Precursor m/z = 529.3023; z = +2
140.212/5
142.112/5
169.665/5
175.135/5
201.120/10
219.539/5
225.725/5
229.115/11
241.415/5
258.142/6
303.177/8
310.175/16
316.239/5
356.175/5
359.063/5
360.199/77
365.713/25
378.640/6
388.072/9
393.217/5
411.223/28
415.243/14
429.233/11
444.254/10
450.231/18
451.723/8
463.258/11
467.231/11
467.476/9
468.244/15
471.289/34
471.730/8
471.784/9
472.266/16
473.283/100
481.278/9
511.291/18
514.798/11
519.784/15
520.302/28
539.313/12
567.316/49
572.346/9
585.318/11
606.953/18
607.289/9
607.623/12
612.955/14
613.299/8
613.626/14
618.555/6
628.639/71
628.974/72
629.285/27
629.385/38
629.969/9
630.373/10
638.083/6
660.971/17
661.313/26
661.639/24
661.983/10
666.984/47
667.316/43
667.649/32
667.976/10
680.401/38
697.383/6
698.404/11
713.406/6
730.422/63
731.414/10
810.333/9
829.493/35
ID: EVVTGVIGQR (very strong)
Elemental formula: C45H80N14O15
Precursor error: -2.6 ppm
Intensity explained: 44%
Bonds covered: 7 of 9
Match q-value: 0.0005
Protein match: Guanylate cyclase soluble subunit beta-1 (GUCY1B1, Q02153)
Position in protein: 527-536
Species: Homo sapiens
Measured neutral mass: 1056.590 Da
Ions assigned: 201.120: a2, 229.115: b2, 258.142: internal-VTG, 303.177: y2, 310.175: b3-18, 360.199: y3, 365.713: y7^2, 411.223: b4-18, 415.243: y8^2, 429.233: b4, 468.244: b5-18, 473.283: y4, 520.302: parent-18^2, 567.316: b6-18, 572.346: y5, 585.318: b6, 629.385: y6, 680.401: b7-18, 698.404: b7, 713.406: y7-17, 730.422: y7, 829.493: y8

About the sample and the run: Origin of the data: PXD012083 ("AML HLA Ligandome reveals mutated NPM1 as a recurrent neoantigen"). Species: Homo sapiens. Cell lysis, HLA class I capture with W6/32 or HLA-DR capture with L243 on Protein A Sepharose, acetic acid elution, MWCO filtration, C18 StageTip desalting; nanoLC-MS/MS on in-house C18 columns, Orbitrap Elite (patients) or Fusion Lumos (cell lines). Conditions of this sample: material: peripheral blood mononuclear cells; clinical group: acute myeloid leukemia; extract: HLA-bound peptides (immunoprecipitation). The spectra come from peptides that were not subjected to protease digestion. Fragmentation = CID.